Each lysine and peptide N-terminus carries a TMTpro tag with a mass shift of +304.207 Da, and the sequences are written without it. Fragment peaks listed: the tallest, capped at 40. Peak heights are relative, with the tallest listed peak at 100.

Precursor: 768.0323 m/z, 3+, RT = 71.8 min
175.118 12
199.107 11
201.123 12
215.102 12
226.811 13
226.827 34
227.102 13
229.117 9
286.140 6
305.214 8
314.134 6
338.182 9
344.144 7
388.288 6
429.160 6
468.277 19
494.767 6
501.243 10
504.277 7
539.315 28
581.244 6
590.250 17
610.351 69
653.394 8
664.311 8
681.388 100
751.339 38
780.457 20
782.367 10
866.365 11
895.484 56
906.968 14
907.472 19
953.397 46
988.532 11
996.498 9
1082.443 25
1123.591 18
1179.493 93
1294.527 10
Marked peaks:
| m/z | ion |
|---|---|
| 175.118 | y1 |
| 199.107 | internal PE-CO |
| 201.123 | internal DL-CO |
| 215.102 | internal VD |
| 227.102 | internal PE |
| 229.117 | internal DL |
| 286.140 | internal AVD |
| 305.214 | tag ion |
| 314.134 | internal PES |
| 338.182 | y2 |
| 344.144 | internal DLD |
| 429.160 | internal DPES |
| 468.277 | b1 |
| 501.243 | y3 |
| 539.315 | b2 |
| 581.244 | y9-H2O²⁺ |
| 590.250 | y9²⁺ |
| 610.351 | b3 |
| 653.394 | a4 |
| 664.311 | y4 |
| 681.388 | b4 |
| 751.339 | y5 |
| 780.457 | b5 |
| 866.365 | y6 |
| 895.484 | b6 |
| 953.397 | y7 |
| 1082.443 | y8 |
| 1123.591 | b8 |
| 1179.493 | y9 |
| 1294.527 | y10 |
First choice: YAAAVDLDPESDSYYYR, near certain, 99%
PTMs: only the fixed ones
Elemental formula: C98[13C]7H149N21[15N]2O35
Calculated mass: 2301.0762 Da
Precursor mass error: -0.5 ppm
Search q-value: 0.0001
Neutral mass: 2301.075 Da
Residues the ladder does not order: none

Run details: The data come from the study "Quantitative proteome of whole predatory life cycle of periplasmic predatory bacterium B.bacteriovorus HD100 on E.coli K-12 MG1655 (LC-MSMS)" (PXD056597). Organism of origin: Bdellovibrio bacteriovorus HD100. The sample: strain: HD100 and K-12 MG1655; material: cell pellet; genotype: wild type; medium: Ca/HEPES buffer. Proteolysis: trypsin. Source instrument: Orbitrap Fusion Lumos.